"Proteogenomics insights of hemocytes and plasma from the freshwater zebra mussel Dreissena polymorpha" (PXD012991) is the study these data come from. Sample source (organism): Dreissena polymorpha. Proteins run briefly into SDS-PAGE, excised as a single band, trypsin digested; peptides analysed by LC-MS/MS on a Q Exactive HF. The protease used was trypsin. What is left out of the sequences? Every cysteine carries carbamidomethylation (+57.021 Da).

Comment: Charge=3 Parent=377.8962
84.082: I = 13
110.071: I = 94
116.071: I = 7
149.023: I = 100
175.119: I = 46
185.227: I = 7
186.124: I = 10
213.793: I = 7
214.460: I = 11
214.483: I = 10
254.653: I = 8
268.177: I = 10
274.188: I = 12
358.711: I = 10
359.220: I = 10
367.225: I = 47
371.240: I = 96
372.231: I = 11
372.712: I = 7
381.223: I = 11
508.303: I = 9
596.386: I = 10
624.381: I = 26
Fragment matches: 175.119 is y_1, 274.188 is y_2, 371.240 is y_3, 186.124 is y_3^2, 508.303 is y_4, 254.653 is y_4^2, 624.381 is b_5, 381.223 is b_6^2, 268.177 is b_2-NH3, 372.712 is b_6-NH3^2, 596.386 is a_5, 84.082 is imm. K-NH3, 110.071 is imm. H
Top hit: KRPIEHPVR
Posterior probability: 0.99
Competing matches: none close
Theoretical neutral mass: 1130.6673 Da | Intensity explained: 62% | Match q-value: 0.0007 | Organism: Dreissena polymorpha | Order not fixed by the main ion series: K1-E5